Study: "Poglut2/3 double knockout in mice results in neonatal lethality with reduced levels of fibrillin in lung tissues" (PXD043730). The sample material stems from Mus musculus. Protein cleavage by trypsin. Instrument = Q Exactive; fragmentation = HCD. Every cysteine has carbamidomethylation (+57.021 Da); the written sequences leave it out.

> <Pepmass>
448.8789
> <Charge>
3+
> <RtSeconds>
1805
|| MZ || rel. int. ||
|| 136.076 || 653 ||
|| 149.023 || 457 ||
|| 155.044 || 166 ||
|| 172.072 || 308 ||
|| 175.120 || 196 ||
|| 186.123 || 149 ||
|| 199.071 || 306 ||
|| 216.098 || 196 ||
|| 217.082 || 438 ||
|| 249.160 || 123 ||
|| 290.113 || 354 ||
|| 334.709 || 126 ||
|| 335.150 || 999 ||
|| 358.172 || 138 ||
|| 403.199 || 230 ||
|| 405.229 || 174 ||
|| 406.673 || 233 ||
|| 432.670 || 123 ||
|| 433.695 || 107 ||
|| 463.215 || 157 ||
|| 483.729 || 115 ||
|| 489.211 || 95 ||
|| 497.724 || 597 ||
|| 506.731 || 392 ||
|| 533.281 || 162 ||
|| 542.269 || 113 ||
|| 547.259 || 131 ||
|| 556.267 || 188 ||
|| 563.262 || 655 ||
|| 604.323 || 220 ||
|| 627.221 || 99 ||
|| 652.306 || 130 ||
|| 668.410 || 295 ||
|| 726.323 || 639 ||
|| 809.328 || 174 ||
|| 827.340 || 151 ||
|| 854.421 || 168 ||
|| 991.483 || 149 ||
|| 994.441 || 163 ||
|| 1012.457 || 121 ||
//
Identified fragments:
b2 +GK: 186.123
b6: 652.306
b7(2+) +C: 406.673
b8(2+) +L: 463.215
b9 +S: 1012.457
b9(2+): 506.731
b10(2+) +V: 556.267
y2-H2O: 216.098
y2-NH3: 217.082
b9-H2O: 994.441
b9-H2O(2+): 497.724
b10-H2O(2+): 547.259
First choice: GKDDVHCLSVQS
Conf.: very strong, 99%
Alternative assignments: -
Monoisotopic mass: 1343.6140 Da | Precursor mass error: +0.7 ppm | Intensity explained: 28% | Backbone bonds with an ion: 6 of 11 | From protein: Insulin-like growth factor-binding protein 3 (Igfbp3, P47878) | Protein positions: 280-291 | Taxon: Mus musculus | Order not fixed by the main ion series: G1-K2, D3-H6, Q11-S12